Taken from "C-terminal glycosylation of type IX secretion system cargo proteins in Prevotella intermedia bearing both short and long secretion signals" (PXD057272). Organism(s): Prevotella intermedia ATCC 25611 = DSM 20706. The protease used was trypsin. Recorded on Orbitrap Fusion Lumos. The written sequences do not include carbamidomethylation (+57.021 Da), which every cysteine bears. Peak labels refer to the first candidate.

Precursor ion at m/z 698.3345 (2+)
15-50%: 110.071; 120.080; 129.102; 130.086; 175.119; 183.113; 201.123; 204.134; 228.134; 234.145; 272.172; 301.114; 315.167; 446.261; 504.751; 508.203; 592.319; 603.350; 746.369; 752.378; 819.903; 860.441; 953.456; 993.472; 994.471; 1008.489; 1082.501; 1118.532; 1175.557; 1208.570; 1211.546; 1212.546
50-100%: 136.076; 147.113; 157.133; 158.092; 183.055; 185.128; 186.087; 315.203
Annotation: 147.11 is y1; 204.13 is y2; 446.26 is y4; 752.38 is y6; 953.46 is y8; 1082.50 is y9; 1211.55 is y10; 185.13 is b2; 129.10 is y1-H2O; 130.09 is y1-NH3; 315.17 is y3-H2O; 157.13 is a2; 508.20 is int(SNYE(me)); 136.08 is imm(Y); 1212.55 is y10+i
Putative peptide: ALEESNYE(me)LEGK
Match confidence: 0.85
Modified residues: methylation on E8 | Elemental formula: C60H94N14O24 | Intensity explained: 45% | Backbone bonds with an ion: 7 of 11 | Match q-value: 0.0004 | Source protein: Keratin, type I cytoskeletal 10 (KRT10, P13645) | Residues: 166-177 | Observed mass: 1394.654 Da | Residues the ladder does not order: A1-L2, S5-N6, Y7-E8, L9-E10